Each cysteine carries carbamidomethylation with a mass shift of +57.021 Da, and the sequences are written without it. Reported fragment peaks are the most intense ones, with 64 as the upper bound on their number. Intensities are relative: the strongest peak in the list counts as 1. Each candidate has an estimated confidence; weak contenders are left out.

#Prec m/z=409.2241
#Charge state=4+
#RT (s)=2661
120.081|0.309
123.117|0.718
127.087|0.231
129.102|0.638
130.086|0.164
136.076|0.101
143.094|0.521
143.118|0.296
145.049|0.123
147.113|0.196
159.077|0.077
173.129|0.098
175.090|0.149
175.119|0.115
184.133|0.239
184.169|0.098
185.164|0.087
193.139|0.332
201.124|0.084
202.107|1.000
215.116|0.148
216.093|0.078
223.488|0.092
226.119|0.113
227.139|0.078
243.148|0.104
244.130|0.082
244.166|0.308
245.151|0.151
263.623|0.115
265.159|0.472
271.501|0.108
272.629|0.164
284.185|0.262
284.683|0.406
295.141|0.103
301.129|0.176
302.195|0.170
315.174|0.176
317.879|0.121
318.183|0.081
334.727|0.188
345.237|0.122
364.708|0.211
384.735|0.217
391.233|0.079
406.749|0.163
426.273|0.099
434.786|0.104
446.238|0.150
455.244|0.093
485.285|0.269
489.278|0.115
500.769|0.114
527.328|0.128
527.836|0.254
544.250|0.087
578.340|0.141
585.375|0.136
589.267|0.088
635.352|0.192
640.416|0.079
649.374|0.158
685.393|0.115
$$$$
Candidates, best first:
#1 HYKDLVDKPFFPK	firm
PTMs: none | Mass error: +0.5 ppm | Intensity explained: 24% | Bonds covered: 8 of 12 | Precursor neutral mass: 1632.867 Da
Interpreted peaks:
147.11  y1
244.17  y2
391.23  y3
635.35  y5
318.18  y5^2+
489.28  y8^2+
301.13  b2
215.12  b3^2+
544.25  b4
272.63  b4^2+
129.10  y1-H2O
130.09  y1-NH3
227.14  y2-NH3
263.62  b4-H2O^2+
120.08  imm F
136.08  imm Y

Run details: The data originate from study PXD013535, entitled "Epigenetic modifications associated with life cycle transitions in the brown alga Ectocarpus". Taxon: Ectocarpus siliculosus. Sample details: strain: Ec32; material: histones from isolated nuclei; extract: acid-extracted histones, SDS-PAGE gel band, protease digest. The proteins were cleaved with trypsin. Fragment spectra were generated by HCD and measured on Q Exactive HF-X.